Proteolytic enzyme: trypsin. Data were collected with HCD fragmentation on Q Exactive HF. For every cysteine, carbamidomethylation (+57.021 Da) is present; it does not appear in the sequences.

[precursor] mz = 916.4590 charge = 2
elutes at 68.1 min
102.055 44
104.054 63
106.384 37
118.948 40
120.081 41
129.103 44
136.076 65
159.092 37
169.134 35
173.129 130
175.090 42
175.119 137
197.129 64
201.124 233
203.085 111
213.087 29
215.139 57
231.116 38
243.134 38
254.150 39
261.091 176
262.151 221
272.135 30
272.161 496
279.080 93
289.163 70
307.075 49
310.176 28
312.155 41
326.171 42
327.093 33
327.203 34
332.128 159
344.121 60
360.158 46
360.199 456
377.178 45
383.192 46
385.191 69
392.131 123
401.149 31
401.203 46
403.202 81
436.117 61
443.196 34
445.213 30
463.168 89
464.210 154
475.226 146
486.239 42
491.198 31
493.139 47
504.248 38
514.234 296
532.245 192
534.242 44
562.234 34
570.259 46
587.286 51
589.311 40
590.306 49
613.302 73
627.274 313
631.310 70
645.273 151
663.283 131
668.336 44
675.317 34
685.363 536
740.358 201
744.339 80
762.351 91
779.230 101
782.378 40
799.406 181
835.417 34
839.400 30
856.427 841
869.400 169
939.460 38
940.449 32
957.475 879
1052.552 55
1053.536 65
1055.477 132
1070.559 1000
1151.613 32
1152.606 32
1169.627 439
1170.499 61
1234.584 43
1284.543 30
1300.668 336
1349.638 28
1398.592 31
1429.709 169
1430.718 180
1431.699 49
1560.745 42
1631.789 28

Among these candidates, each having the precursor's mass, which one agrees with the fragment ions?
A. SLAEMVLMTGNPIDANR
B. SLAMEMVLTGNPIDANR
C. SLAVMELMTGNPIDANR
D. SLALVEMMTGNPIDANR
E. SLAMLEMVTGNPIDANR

Answer: B
Matching the b and y ions to the spectrum gives 17 for A, 20 for B, 13 for C, 12 for D and 14 for E.

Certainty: secure, 99%
Assignments: 102.055 [Imm-E]; 104.054 [Imm-M]; 173.129 [a2]; 175.090 [AM-CO internal]; 175.119 [y1]; 197.129 [LT-H2O internal]; 201.124 [b2]; 203.085 [AM internal]; 215.139 [LT internal]; 231.116 [MV internal]; 254.150 [b3-H2O]; 261.091 [ME internal]; 272.135 [y2-NH3]; 272.161 [b3]; 289.163 [y2]; 326.171 [PID internal]; 332.128 [AME internal]; 360.158 [EMV internal]; 360.199 [y3]; 385.191 [b4-H2O]; 392.131 [MEM internal]; 403.202 [b4]; 445.213 [LAME internal]; 463.168 [AMEM internal]; 475.226 [y4]; 491.198 [MEMV internal]; 504.248 [a5]; 514.234 [b5-H2O]; 532.245 [b5]; 645.273 [b6-H2O]; 663.283 [b6]; 668.336 [y6-NH3]; 685.363 [y6]; 744.339 [b7-H2O]; 762.351 [b7]; 782.378 [y7-NH3]; 799.406 [y7]; 839.400 [y8-NH3]; 856.427 [y8]; 939.460 [y9-H2O]; 940.449 [y9-NH3]; 957.475 [y9]; 1052.552 [y10-H2O]; 1053.536 [y10-NH3]; 1070.559 [y10]; 1151.613 [y11-H2O]; 1152.606 [y11-NH3]; 1169.627 [y11]; 1300.668 [y12]; 1429.709 [y13]; 1430.718 [y13 13C]; 1560.745 [y14]; 1631.789 [y15]